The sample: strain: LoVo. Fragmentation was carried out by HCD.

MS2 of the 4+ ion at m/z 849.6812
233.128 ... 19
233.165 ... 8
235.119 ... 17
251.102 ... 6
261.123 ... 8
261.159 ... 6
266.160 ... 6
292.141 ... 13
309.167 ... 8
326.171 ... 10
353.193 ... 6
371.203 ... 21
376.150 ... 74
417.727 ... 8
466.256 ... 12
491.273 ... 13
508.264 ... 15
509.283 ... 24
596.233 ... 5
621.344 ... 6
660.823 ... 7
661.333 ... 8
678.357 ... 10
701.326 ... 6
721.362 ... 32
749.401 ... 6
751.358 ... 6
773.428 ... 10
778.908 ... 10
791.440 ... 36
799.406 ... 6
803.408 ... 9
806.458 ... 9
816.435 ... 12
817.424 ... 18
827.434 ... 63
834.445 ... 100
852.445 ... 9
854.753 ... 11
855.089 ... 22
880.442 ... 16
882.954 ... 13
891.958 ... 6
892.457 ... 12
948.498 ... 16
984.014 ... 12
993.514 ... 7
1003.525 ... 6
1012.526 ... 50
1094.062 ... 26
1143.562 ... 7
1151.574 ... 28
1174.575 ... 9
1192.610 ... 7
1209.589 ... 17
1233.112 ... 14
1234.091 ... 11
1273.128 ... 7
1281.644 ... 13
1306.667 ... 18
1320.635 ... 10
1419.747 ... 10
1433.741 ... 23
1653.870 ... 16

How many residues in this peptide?
It contains 29 residues.

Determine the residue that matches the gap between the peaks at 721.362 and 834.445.
The gap comes to 113.083. The residue that fits is leucine or isoleucine (L/I), residue mass 113.084.

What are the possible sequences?
[+43.0058]-KHSLPDLPYDYGALEPHINAQIMQLHHSK - 0.99

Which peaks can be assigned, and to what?
834.445 is b7, 376.150 is int PYD, 827.434 is y14(2+), 1012.526 is y18(2+), 721.362 is b6, 1151.574 is y20(2+), 1094.062 is y19(2+), 509.283 is b4, 855.089 is y22(3+) iso1, 371.203 is y3, 233.128 is int PY-CO, 1306.667 is y11, 817.424 is b7-NH3, 1209.589 is b10, 235.119 is int PH, 880.442 is y7, 948.498 is y16(2+), 1653.870 is y14, 508.264 is y4, 1233.112 is y21(2+), 1281.644 is y22(2+), 292.141 is b2-NH3, 882.954 is y15-H2O(2+), 491.273 is b4-H2O, 466.256 is b8(2+), 892.457 is y23(3+), 816.435 is b7-H2O, 984.014 is y17(2+), 854.753 is y22(3+), 326.171 is int LPD, 1419.747 is y12, 778.908 is y13(2+), 309.167 is b2, 261.123 is int PY, 417.727 is b7(2+), 1273.128 is y22-NH3(2+), 993.514 is y8, 1192.610 is y10, 1003.525 is y18-H2O(2+), 353.193 is y3-H2O, 621.344 is y5, 749.401 is y6, 891.958 is y15(2+), 596.233 is int PYDYG

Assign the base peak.
That peak, m/z 834.445, is b7: the first 7 residues (KHSLPDL), charge 1+.

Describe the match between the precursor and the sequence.
The calculated m/z equals 849.6793; accordingly, the error equals +2.2 ppm.